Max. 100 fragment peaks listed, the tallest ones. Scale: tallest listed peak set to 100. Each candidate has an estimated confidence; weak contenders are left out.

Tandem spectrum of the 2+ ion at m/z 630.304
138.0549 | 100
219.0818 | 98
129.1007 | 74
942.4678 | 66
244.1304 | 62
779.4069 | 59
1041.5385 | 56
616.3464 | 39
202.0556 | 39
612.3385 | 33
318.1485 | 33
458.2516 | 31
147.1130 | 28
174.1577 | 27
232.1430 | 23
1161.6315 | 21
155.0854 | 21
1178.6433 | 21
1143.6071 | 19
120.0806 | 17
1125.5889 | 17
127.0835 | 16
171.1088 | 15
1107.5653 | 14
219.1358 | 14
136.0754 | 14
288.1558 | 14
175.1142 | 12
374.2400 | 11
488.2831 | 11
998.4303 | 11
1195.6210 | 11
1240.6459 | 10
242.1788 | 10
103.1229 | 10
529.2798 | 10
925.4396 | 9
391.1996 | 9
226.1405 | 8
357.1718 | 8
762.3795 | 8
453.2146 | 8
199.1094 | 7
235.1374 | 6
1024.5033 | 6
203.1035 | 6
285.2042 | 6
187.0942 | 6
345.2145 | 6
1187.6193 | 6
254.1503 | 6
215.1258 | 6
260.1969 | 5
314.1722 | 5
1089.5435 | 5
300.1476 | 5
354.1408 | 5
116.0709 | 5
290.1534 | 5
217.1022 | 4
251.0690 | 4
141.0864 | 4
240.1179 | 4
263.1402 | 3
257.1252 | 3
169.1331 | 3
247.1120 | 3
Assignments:
147.1130	y(1) +K
260.1969	y(2) +L
374.2400	y(3) +N
488.2831	y(4) +N
616.3464	y(6) +GA
779.4069	y(7) +Y
942.4678	y(8) +Y
1041.5385	y(9) +V
219.0818	b(2) +AM(ox)
318.1485	b(3) +V
129.1007	y(1)-H2O
762.3795	y(7)-NH3
925.4396	y(8)-NH3
1024.5033	y(9)-NH3
254.1503	b(3)-CH4SO
290.1534	a(3)
136.0754	Imm-Y
Shortlist: {"AM(ox)VYYGANNLK": "fairly high, 90%"}
Chemical formula: C56H86N14O17S | Calculated mass: 1258.6016 Da | Intensity explained: 43%

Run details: Proteins were subjected to digestion with trypsin.